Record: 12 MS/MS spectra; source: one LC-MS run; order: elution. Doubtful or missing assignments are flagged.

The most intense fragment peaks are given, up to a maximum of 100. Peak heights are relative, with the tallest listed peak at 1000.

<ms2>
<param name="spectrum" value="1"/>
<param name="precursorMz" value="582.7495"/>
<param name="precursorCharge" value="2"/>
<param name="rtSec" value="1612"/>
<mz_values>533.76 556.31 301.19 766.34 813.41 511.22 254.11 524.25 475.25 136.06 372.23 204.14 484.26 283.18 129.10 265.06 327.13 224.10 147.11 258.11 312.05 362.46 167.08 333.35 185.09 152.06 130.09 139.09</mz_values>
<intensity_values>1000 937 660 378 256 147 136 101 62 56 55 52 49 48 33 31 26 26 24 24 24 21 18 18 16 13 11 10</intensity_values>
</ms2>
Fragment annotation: 147.11 [y(1) +K], 204.14 [y(2) +G], 301.19 [y(3) +P], 372.23 [y(4) +A], 556.31 [y(6) +PS], 813.41 [y(8) +QE], 265.06 [b(2) +S(+79.97)P], 129.10 [y(1)-H2O], 130.09 [y(1)-NH3], 283.18 [y(3)-H2O], 167.08 [b(2)-H3PO4], 254.11 [b(3)-H3PO4], 511.22 [b(5)-H3PO4], 766.34 [b(8)-H3PO4], 533.76 [p-H3PO4++], 185.09 [internal PS], 258.11 [internal QE]
Leading candidate: S(+79.97)PSQEPSAPGK
Posterior probability: 85%
Not ruled out: SPS(+79.97)QEPSAPGK [15%]
The site of the modification is ambiguous.

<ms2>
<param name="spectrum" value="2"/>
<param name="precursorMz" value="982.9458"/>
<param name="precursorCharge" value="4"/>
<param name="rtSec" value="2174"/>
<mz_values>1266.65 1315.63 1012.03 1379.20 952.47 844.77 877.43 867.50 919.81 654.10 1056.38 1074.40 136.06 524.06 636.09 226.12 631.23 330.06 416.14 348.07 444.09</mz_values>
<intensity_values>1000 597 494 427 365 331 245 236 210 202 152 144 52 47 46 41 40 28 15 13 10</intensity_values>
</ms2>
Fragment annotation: 867.50 [y(8)], 1012.03 [y(19)++], 1315.63 [y(24)++], 877.43 [y(24)+++], 952.47 [y(26)+++ +PQ], 416.14 [b(5)], 631.23 [b(7) +NT], 1074.40 [b(11)], 1266.65 [y(24)-H3PO4++], 1379.20 [y(26)-H3PO4++], 1056.38 [b(11)-H2O], 226.12 [internal QP]
Leading candidate: DGGGENTDEAQPQPQSQS(+79.97)PSSNKRPSNSTPPPTQLSK
Posterior probability: 45%
Not ruled out: DGGGENTDEAQPQPQS(+79.97)QSPSSNKRPSNSTPPPTQLSK [15%]
The site of the modification is ambiguous.

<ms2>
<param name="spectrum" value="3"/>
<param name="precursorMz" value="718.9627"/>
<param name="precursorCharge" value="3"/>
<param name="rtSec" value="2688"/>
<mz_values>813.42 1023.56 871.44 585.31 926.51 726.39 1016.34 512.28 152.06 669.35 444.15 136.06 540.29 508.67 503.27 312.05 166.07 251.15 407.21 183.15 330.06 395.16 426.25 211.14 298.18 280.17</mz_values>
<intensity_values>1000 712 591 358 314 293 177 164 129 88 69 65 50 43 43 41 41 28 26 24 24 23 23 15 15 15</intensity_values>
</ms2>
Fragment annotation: 426.25 [y(4)], 540.29 [y(5) +N], 726.39 [y(7) +SV], 813.42 [y(8) +S], 407.21 [y(8)++], 926.51 [y(9) +L], 1023.56 [y(10) +P], 512.28 [y(10)++], 251.15 [b(2) +HL], 503.27 [y(10)-H2O++], 183.15 [internal PL-CO], 211.14 [internal PL], 280.17 [internal PLS-H2O], 298.18 [internal PLS]
Leading candidate: HLS(+79.97)STS(+79.97)DDEPLSSVNHAAK
Posterior probability: 30%
Not ruled out: HLS(+79.97)S(+79.97)TSDDEPLSSVNHAAK [20%]; HLSS(+79.97)TS(+79.97)DDEPLSSVNHAAK [15%]; HLS(+79.97)ST(+79.97)SDDEPLSSVNHAAK [10%]
The site of the modification is ambiguous.

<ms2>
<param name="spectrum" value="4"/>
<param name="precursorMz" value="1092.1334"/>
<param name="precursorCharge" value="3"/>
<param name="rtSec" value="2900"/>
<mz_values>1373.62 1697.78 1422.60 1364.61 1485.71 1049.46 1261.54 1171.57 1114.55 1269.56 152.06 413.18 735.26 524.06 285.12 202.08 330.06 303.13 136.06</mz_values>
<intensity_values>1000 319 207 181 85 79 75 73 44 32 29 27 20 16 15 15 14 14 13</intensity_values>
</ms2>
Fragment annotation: 1269.56 [y(11)], 1422.60 [y(27)++], 202.08 [b(2) +SN], 303.13 [b(3) +T], 1114.55 [y(10)-H3PO4], 1171.57 [y(11)-H3PO4], 1485.71 [y(15)-H3PO4], 1697.78 [y(17)-H3PO4], 1373.62 [y(27)-H3PO4++], 285.12 [b(3)-H2O], 413.18 [b(4)-H2O]
Leading candidate: SNTQPSSC(+57.02)SSEVSKPDGAGEGPAQS(+79.97)LTEQMK
Posterior probability: 35%
Not ruled out: SNTQPSSC(+57.02)SSEVSKPDGAGEGPAQSLT(+79.97)EQMK [20%]
The site of the modification is ambiguous.

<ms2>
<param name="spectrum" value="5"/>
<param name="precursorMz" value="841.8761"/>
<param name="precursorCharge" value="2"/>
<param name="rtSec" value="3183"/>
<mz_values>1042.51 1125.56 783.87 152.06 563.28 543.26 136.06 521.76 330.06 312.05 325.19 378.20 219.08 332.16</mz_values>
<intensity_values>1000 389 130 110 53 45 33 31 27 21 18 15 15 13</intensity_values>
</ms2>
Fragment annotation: 378.20 [y(4)], 1042.51 [y(10)], 521.76 [y(10)++], 219.08 [b(2) +SM], 332.16 [b(3) +L], 1125.56 [y(11)-H3PO4], 563.28 [y(11)-H3PO4++], 543.26 [b(5)-H3PO4]
Leading candidate: SMLQT(+79.97)PPDQNLSGSK
Posterior probability: 90%

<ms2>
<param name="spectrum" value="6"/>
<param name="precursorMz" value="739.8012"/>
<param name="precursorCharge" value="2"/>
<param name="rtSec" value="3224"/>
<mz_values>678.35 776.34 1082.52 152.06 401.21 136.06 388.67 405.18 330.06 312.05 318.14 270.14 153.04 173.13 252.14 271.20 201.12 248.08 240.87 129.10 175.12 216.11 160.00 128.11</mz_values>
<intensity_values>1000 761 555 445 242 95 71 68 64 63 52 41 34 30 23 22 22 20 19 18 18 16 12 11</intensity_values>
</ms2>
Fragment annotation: 175.12 [y(1) +R], 401.21 [y(3) +PE], 776.34 [y(6) +PPT(+79.97)], 388.67 [y(6)++], 201.12 [b(2) +VT], 678.35 [y(6)-H3PO4], 270.14 [b(3)-H3PO4], 173.13 [a(2)]
Leading candidate: VTS(+79.97)FSTPPT(+79.97)PER
Posterior probability: 80%

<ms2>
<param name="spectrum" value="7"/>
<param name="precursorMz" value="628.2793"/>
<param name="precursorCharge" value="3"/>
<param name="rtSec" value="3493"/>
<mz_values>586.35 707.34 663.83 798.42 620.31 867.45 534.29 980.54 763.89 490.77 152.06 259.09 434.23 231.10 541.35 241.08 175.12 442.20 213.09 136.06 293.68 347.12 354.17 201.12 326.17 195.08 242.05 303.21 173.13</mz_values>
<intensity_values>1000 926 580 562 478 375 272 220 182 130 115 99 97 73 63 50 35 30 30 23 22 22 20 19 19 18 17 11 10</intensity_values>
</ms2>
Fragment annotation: 175.12 [y(1) +R], 303.21 [y(2) +K], 586.35 [y(4) +PW], 293.68 [y(4)++], 798.42 [y(6) +PD], 259.09 [b(2) +EE], 867.45 [y(7)-H3PO4], 434.23 [y(7)-H3PO4++], 490.77 [y(8)-H3PO4++], 534.29 [y(9)-H3PO4++], 620.31 [y(11)-H3PO4++], 663.83 [y(12)-H3PO4++], 707.34 [y(13)-H3PO4++], 763.89 [y(14)-H3PO4++], 241.08 [b(2)-H2O], 354.17 [b(3)-H2O], 231.10 [a(2)], 173.13 [internal LS-CO], 201.12 [internal LS], 213.09 [internal PD], 347.12 [internal SSGD]
Leading candidate: EELSSGDSLS(+79.97)PDPWKR
Posterior probability: 99%

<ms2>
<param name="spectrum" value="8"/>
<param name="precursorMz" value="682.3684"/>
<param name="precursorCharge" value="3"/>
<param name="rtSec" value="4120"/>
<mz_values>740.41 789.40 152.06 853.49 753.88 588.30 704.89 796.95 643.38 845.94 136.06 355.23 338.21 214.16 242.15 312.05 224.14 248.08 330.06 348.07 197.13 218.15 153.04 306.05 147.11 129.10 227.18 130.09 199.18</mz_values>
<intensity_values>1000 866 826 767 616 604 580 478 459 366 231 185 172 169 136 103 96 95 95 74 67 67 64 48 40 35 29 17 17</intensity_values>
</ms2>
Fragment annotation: 147.11 [y(1) +K], 218.15 [y(2) +A], 643.38 [y(6)], 753.88 [y(14)++], 789.40 [y(15)++ +A], 845.94 [y(16)++ +L], 242.15 [b(2) +QL], 355.23 [b(3) +L], 129.10 [y(1)-H2O], 130.09 [y(1)-NH3], 704.89 [y(14)-H3PO4++], 740.41 [y(15)-H3PO4++], 796.95 [y(16)-H3PO4++], 853.49 [y(17)-H3PO4++], 224.14 [b(2)-H2O], 338.21 [b(3)-NH3], 214.16 [a(2)], 199.18 [internal LL-CO], 227.18 [internal LL]
Leading candidate: QLLLAGLQNAGRS(+79.97)PTNLAK
Posterior probability: 90%

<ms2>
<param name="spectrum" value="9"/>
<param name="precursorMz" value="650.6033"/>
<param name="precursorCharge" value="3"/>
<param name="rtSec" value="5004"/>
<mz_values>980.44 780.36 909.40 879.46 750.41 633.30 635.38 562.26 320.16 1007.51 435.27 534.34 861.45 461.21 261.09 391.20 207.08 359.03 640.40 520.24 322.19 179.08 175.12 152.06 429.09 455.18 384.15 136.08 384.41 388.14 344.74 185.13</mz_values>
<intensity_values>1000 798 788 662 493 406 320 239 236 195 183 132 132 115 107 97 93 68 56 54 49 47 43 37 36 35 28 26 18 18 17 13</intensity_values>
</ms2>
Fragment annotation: 175.12 [y(1) +R], 322.19 [y(2) +F], 435.27 [y(3) +L], 534.34 [y(4) +V], 635.38 [y(5) +T], 750.41 [y(6) +D], 879.46 [y(7) +E], 1007.51 [y(8) +Q], 261.09 [b(2) +(+42.01)-AM(+15.99)], 861.45 [y(7)-H2O]
Leading candidate: (+42.01)-AM(+15.99)GS(+79.97)GGAGSEQEDTVLFR
Posterior probability: 55%
Not ruled out: (+42.01)-AM(+15.99)GSGGAGS(+79.97)EQEDTVLFR [45%]
The site of the modification is ambiguous.

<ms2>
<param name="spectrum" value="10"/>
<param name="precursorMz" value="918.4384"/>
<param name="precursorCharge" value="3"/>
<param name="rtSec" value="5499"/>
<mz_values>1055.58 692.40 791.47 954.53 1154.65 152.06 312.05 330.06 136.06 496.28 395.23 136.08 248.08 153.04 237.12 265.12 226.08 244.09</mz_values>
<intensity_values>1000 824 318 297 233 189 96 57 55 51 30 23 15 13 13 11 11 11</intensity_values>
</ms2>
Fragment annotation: 395.23 [y(3) +TFK], 496.28 [y(4) +T], 692.40 [y(6) +PV], 791.47 [y(7) +V], 954.53 [y(8) +Y], 1055.58 [y(9) +T], 1154.65 [y(10) +V], 244.09 [b(2) +NE], 226.08 [b(2)-H2O], 237.12 [internal YT-CO], 265.12 [internal YT], 136.08 [imm(Y)]
Leading candidate: NEDEDS(+79.97)PNKLYTLVTYVPVTTFK
Posterior probability: 80%
Not ruled out: NEDEDSPNKLYT(+79.97)LVTYVPVTTFK [5%]
The site of the modification is ambiguous.

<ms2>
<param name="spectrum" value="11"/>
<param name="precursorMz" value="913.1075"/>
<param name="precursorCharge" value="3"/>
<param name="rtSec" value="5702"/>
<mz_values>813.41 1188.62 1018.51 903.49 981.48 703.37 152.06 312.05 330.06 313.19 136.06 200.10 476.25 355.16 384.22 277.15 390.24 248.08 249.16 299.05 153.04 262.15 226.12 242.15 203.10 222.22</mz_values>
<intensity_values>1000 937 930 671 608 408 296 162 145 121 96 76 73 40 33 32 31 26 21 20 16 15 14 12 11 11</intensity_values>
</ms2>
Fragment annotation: 262.15 [y(2) +SR], 703.37 [y(6)], 903.49 [y(8) +SL], 1018.51 [y(9) +D], 1188.62 [y(11) +GL], 813.41 [y(15)++], 200.10 [b(2) +AQ], 313.19 [b(3) +L], 476.25 [b(4) +Y], 249.16 [internal LY-CO], 277.15 [internal LY], 390.24 [internal LYL]
Leading candidate: AQLYLAPTSS(+79.97)PPNEGLDSLAQELSR
Posterior probability: 60%
Not ruled out: AQLYLAPTS(+79.97)SPPNEGLDSLAQELSR [15%]; AQLYLAPT(+79.97)SSPPNEGLDSLAQELSR [10%]
The site of the modification is ambiguous.

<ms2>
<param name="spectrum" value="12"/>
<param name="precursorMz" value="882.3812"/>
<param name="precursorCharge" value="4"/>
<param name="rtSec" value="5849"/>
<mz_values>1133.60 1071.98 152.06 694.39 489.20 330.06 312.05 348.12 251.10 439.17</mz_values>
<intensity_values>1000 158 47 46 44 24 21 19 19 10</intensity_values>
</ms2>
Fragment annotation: 694.39 [y(6)], 1133.60 [y(10)], 1071.98 [y(19)-H3PO4++], 489.20 [b(4)-H2O], 251.10 [internal YS], 439.17 [internal WDH]
Leading candidate: (+42.01)-VDYSVWDHIEVS(+79.97)DDEDETHPNIDTASLFR
Posterior probability: 35%
Not ruled out: (+42.01)-VDYS(+79.97)VWDHIEVSDDEDETHPNIDTASLFR [20%]; (+42.01)-VDYSVWDHIEVSDDEDET(+79.97)HPNIDTASLFR [5%]
The site of the modification is ambiguous.

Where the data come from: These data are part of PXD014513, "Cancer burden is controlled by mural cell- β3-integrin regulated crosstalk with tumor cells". The sample was taken from Mus musculus. The study asks how beta3-integrin on mural cells (pericytes) controls paracrine crosstalk with tumor cells. Phosphoproteomes were compared between wild-type and beta3-integrin-null pericytes, and between B16F0 melanoma cells treated for 24 hours with conditioned medium from wild-type or beta3-integrin-null pericytes. Experimental condition: extract: TiO2 phosphopeptide enrichment. The peptides come from proteins digested with trypsin. Analysis was carried out on Q Exactive Plus.